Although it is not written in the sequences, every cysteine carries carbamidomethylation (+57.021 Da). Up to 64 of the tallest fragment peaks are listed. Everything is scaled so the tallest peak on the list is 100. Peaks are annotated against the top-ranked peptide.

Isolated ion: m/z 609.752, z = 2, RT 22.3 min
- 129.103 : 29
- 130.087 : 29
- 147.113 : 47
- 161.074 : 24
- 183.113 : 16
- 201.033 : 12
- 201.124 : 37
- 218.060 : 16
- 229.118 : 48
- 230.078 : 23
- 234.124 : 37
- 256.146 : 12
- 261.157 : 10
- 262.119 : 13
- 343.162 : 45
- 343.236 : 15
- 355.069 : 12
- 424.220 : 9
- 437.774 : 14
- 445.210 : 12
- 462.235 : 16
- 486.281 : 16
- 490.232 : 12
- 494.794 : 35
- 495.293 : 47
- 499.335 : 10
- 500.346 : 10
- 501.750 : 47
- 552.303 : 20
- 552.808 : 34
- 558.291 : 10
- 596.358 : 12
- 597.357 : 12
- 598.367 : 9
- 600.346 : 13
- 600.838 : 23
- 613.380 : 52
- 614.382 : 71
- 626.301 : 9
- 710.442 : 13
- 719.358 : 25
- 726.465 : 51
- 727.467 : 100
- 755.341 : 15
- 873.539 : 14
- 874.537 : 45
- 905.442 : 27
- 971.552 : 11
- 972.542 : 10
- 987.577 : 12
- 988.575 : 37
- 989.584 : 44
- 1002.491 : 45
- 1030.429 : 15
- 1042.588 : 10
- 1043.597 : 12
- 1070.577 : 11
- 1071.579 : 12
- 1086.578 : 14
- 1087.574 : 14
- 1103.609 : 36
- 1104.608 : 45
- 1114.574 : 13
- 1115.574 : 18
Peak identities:
- y1 +K, 147.113
- y2 +N, 261.157
- y3 +Y, 424.220
- y5 +AM, 626.301
- y6 +E, 755.341
- y9 +GSM, 1030.429
- y1-H2O, 129.103
- y1-NH3, 130.087
- a2, 161.074
Ranking: {"GMGSMEAMYNK": "high, 90%"}
Modifications: none | Elemental formula: C49H79N13O17S3 | Theoretical neutral mass: 1217.4879 Da | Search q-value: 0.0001 | Neutral mass: 1217.489 Da | Order taken from the database: G1-M2, G3-M5, A7-M8
Likely also present: LDNFINRPVK/2 at m/z 608.35, with b2 229.118, b3 343.162, y3 343.236, b4 490.232, y4 499.335, y5 613.380, y6 726.465, y8 987.577

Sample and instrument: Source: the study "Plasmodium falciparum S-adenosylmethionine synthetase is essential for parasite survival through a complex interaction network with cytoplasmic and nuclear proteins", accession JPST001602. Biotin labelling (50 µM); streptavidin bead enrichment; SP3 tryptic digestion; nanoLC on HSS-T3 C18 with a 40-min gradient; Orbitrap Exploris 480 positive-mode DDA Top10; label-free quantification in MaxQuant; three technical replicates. Recorded for this sample: organism: Plasmodium falciparum; strain: NF54; extract: streptavidin pull-down of biotinylated proteins; method: nanoLC-MS/MS Orbitrap Exploris 480 DDA positive mode. Peptides were generated by digestion with trypsin. Fragmented using HCD.